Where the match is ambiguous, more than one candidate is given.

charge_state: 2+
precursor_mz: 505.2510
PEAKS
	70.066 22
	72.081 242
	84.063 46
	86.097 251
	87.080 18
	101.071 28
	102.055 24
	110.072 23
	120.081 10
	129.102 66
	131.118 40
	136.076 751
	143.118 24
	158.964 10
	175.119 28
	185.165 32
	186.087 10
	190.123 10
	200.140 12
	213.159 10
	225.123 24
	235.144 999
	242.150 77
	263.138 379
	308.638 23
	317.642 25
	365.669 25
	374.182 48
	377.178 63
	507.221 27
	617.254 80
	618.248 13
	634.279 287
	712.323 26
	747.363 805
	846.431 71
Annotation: 175.12 = y_1; 377.18 = y_3; 634.28 = y_5; 317.64 = y_5^2+; 747.36 = y_6; 374.18 = y_6^2+; 846.43 = y_7; 263.14 = b_2; 617.25 = y_5-NH3; 308.64 = y_5-H2O^2+; 365.67 = y_6-NH3^2+; 235.14 = a_2; 185.17 = int. VL-CO; 213.16 = int. VL; 242.15 = int. LQ; 72.08 = imm. V; 86.10 = imm. L/I; 101.07 = imm. Q; 102.06 = imm. E; 136.08 = imm. Y
Best hit: YVLQEDSR
Chance of being right: 0.98
Molecular formula: C43H68N12O16
Calculated monoisotopic mass: 1008.4876 Da
Mass error: -0.2 ppm
Matched intensity: 92%
Backbone bonds with an ion: 5 of 7
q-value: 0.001

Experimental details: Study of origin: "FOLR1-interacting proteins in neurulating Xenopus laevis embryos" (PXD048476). Sample organism: Xenopus laevis. Enzyme: trypsin. Run on Q Exactive.